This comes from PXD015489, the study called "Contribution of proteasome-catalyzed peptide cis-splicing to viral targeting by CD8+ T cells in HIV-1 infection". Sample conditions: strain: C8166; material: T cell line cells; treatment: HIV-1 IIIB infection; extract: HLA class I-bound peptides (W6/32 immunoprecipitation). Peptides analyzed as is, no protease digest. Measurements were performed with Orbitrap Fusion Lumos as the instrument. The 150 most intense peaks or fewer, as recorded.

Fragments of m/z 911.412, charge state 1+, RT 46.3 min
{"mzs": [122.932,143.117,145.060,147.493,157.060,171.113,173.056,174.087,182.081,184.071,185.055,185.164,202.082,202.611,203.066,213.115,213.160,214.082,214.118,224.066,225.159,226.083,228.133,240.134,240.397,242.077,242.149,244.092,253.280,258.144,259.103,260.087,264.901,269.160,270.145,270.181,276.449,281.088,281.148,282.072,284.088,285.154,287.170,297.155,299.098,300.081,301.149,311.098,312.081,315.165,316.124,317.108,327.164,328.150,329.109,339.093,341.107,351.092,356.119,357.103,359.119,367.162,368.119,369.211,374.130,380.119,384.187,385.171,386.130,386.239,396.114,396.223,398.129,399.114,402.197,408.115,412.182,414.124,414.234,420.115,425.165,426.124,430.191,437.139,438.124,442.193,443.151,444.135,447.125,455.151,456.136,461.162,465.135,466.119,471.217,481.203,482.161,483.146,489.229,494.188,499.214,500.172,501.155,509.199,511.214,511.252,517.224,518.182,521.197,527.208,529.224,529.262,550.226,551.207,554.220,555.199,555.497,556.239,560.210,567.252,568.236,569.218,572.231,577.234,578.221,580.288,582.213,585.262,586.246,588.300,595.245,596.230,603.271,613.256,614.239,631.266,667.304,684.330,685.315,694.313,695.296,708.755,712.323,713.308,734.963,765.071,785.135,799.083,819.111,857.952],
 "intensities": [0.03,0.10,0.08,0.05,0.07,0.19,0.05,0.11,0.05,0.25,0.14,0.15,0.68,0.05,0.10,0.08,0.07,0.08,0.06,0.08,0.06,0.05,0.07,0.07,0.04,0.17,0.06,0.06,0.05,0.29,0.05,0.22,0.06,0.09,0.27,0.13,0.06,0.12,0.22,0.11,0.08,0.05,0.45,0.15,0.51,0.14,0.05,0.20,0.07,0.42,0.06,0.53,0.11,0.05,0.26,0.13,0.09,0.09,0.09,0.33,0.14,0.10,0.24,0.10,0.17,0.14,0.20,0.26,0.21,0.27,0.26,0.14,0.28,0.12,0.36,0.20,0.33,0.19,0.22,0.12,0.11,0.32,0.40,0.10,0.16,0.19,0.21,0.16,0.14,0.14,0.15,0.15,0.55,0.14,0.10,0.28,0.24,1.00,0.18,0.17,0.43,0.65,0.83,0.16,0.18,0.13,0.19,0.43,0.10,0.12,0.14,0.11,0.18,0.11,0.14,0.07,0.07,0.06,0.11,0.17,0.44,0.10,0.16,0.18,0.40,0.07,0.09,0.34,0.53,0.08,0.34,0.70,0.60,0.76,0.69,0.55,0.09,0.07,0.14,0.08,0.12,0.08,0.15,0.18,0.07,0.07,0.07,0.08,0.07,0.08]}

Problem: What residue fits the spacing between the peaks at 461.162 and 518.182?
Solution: A residue mass of 57.021, that of glycine (G), matches the observed gap of 57.020.

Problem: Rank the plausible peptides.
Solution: NSDGSGLVY (99%)

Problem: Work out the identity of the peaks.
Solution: 174.087 = a2; 182.081 = y1; 202.082 = b2; 240.134 = internal-SGL-H2O; 242.077 = internal-SDG-H2O; 258.144 = internal-SGL; 260.087 = internal-SDG; 270.181 = internal-GLV; 281.148 = y2; 315.165 = internal-GSGL; 317.108 = b3; 356.119 = b4-H2O; 357.103 = b4-NH3; 374.130 = b4; 443.151 = b5-H2O; 444.135 = b5-NH3; 461.162 = b5; 500.172 = b6-H2O; 501.155 = b6-NH3; 518.182 = b6; 603.271 = a7; 613.256 = b7-H2O; 614.239 = b7-NH3; 631.266 = b7; 712.323 = b8-H2O; 713.308 = b8-NH3

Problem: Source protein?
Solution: Integrin beta-like protein 1 (ITGBL1, O95965), residues 166 to 174.